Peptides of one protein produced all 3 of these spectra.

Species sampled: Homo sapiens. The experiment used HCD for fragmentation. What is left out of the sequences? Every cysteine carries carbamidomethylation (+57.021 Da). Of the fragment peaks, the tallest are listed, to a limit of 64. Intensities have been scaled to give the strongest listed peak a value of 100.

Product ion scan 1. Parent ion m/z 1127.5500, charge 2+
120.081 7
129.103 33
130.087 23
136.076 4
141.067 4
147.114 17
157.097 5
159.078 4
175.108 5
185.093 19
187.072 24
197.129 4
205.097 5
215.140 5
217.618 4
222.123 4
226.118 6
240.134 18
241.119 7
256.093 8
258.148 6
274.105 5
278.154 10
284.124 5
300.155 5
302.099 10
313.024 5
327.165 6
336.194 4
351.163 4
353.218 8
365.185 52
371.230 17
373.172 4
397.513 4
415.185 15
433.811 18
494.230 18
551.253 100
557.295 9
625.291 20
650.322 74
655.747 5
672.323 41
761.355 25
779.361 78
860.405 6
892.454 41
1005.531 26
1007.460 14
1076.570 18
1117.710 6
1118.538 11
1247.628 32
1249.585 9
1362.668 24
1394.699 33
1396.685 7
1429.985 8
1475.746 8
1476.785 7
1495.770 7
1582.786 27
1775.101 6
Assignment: KELGEDSTFGNALIEVGESMK (99%)
Fragment assignments:
120.081 7 imm F
129.103 33 y1-H2O+
130.087 23 y1-NH3+
136.076 4 ?
141.067 4 ?
147.114 17 y1+
157.097 5 int. VG
159.078 4 int. GE-CO
175.108 5 ?
185.093 19 ?
187.072 24 int. GE
197.129 4 ?
205.097 5 int. FG
215.140 5 ?
217.618 4 ?
222.123 4 ?
226.118 6 ?
240.134 18 b2-H2O+
241.119 7 b2-NH3+
256.093 8 int. GES-H2O
258.148 6 b2+
274.105 5 int. GES
278.154 10 y2+
284.124 5 ?
300.155 5 int. ELG
302.099 10 int. GED
313.024 5 ?
327.165 6 ?
336.194 4 ?
351.163 4 ?
353.218 8 b3-H2O+
365.185 52 y3+
371.230 17 b3+
373.172 4 int. VGES
397.513 4 ?
415.185 15 int. LGED
433.811 18 ?
494.230 18 y4+
551.253 100 y5+
557.295 9 b5+
625.291 20 b12++
650.322 74 y6+
655.747 5 ?
672.323 41 b6+
761.355 25 y7-H2O+
779.361 78 y7+
860.405 6 b8+
892.454 41 y8+
1005.531 26 y9+
1007.460 14 b9+
1076.570 18 y10+
1117.710 6 ?
1118.538 11 precursor-H2O++
1247.628 32 y12+
1249.585 9 b12+
1362.668 24 b13+
1394.699 33 y13+
1396.685 7 ?
1429.985 8 ?
1475.746 8 b14+
1476.785 7 ?
1495.770 7 y14+
1582.786 27 y15+
1775.101 6 ?

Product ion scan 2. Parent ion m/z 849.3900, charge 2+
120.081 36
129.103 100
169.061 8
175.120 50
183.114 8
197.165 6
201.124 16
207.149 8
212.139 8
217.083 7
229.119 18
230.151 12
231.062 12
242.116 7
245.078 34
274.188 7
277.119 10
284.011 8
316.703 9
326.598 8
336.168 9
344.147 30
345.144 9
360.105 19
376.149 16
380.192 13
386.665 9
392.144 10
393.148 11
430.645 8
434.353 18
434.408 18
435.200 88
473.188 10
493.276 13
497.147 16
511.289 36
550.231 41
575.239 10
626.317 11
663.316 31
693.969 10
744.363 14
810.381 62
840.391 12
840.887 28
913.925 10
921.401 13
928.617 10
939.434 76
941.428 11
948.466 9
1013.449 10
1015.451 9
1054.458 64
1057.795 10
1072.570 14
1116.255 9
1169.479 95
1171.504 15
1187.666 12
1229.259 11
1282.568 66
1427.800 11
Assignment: EGTKLDDEFLDMER (99%)
Fragment assignments:
120.081 36 imm F
129.103 100 ?
169.061 8 b2-H2O+
175.120 50 y1+
183.114 8 ?
197.165 6 ?
201.124 16 int. LD-CO
207.149 8 ?
212.139 8 int. TK-H2O
217.083 7 int. DE-CO
229.119 18 int. LD
230.151 12 int. TK
231.062 12 int. DD
242.116 7 ?
245.078 34 int. DE
274.188 7 ?
277.119 10 int. EF
284.011 8 ?
316.703 9 ?
326.598 8 ?
336.168 9 ?
344.147 30 int. LDD
345.144 9 ?
360.105 19 int. DDE
376.149 16 ?
380.192 13 ?
386.665 9 ?
392.144 10 int. DEF
393.148 11 ?
430.645 8 ?
434.353 18 ?
434.408 18 ?
435.200 88 y3+
473.188 10 int. LDDE
493.276 13 ?
497.147 16 ?
511.289 36 b5-H2O+
550.231 41 y4+
575.239 10 ?
626.317 11 b6-H2O+
663.316 31 y5+
693.969 10 ?
744.363 14 ?
810.381 62 y6+
840.391 12 precursor-H2O++
840.887 28 precursor-NH3++
913.925 10 ?
921.401 13 ?
928.617 10 ?
939.434 76 y7+
941.428 11 ?
948.466 9 ?
1013.449 10 ?
1015.451 9 ?
1054.458 64 y8+
1057.795 10 ?
1072.570 14 ?
1116.255 9 ?
1169.479 95 y9+
1171.504 15 ?
1187.666 12 ?
1229.259 11 ?
1282.568 66 y10+
1427.800 11 ?

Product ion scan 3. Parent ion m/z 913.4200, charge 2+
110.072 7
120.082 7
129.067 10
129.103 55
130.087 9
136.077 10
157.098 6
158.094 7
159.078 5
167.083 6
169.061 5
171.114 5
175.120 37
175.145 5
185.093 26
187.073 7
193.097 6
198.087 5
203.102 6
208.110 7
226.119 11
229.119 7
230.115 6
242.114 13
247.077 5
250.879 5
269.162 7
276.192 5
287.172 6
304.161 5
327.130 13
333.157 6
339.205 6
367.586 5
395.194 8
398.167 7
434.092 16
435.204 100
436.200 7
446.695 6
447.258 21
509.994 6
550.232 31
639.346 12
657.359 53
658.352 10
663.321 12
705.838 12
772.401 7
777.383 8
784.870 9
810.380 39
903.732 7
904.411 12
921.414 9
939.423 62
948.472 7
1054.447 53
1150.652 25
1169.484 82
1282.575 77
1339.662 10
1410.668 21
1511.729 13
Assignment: GAEGTKLDDEFLDMER (99%)
Fragment assignments:
110.072 7 ?
120.082 7 imm F
129.067 10 b2+
129.103 55 ?
130.087 9 ?
136.077 10 ?
157.098 6 ?
158.094 7 y1-NH3+
159.078 5 int. GT
167.083 6 ?
169.061 5 int. EG-H2O
171.114 5 ?
175.120 37 y1+
175.145 5 ?
185.093 26 ?
187.073 7 int. EG
193.097 6 ?
198.087 5 ?
203.102 6 ?
208.110 7 ?
226.119 11 ?
229.119 7 int. LD
230.115 6 a3+
242.114 13 ?
247.077 5 int. DM
250.879 5 ?
269.162 7 int. GTK-H2O
276.192 5 ?
287.172 6 int. GTK
304.161 5 y2+
327.130 13 ?
333.157 6 ?
339.205 6 ?
367.586 5 ?
395.194 8 ?
398.167 7 b5-H2O+
434.092 16 ?
435.204 100 y3+
436.200 7 ?
446.695 6 ?
447.258 21 ?
509.994 6 ?
550.232 31 y4+
639.346 12 b7-H2O+
657.359 53 b7+
658.352 10 ?
663.321 12 y5+
705.838 12 y11++
772.401 7 b8+
777.383 8 ?
784.870 9 y13++
810.380 39 y6+
903.732 7 ?
904.411 12 precursor-H2O++
921.414 9 y7-H2O+
939.423 62 y7+
948.472 7 ?
1054.447 53 y8+
1150.652 25 ?
1169.484 82 y9+
1282.575 77 y10+
1339.662 10 ?
1410.668 21 y11+
1511.729 13 y12+

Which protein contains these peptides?
Endophilin-A3 (SH3GL3, Q99963).

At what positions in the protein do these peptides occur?
GAEGTKLDDEFLDMER (23-38), EGTKLDDEFLDMER (25-38), KELGEDSTFGNALIEVGESMK (102-122).

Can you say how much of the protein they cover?
The peptides cover 37 of the 347 residues, i.e. 11%.